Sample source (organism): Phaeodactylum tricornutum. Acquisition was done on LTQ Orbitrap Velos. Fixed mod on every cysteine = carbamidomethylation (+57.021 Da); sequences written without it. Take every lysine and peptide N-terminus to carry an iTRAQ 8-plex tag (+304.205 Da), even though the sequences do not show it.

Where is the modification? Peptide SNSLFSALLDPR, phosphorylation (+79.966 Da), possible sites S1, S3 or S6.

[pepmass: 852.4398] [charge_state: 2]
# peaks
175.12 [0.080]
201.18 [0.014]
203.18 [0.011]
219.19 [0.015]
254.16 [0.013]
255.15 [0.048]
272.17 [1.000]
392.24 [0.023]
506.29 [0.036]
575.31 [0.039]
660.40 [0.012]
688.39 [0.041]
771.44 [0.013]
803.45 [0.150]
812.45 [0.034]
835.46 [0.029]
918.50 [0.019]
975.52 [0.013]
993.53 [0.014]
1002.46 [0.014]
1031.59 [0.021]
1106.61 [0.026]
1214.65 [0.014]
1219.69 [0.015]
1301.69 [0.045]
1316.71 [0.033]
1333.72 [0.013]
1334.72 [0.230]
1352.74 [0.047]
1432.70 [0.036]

The site is S3: SNS(+79.97)LFSALLDPR. The ion evidence from b1 at 392.24 and b2 at 506.29 matches a modified S3 and not a modification on S1. Localization to S3 is in line with y7 at 771.44, y8 at 918.50 and y9 at 1031.59; localization to S6 is not.

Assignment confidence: very high
Annotation: 175.12 = y1, 254.16 = y2-H2O, 255.15 = y2-NH3, 272.17 = y2, 392.24 = b1, 506.29 = b2, 575.31 = b3-H3PO4, 688.39 = b4-H3PO4, 771.44 = y7, 803.45 = p-H3PO4²⁺, 835.46 = b5-H3PO4, 918.50 = y8, 993.53 = b7-H3PO4, 1002.46 = b6-H2O, 1031.59 = y9, 1106.61 = b8-H3PO4, 1214.65 = y11-H3PO4, 1219.69 = b9-H3PO4, 1334.72 = b10-H3PO4, 1432.70 = b10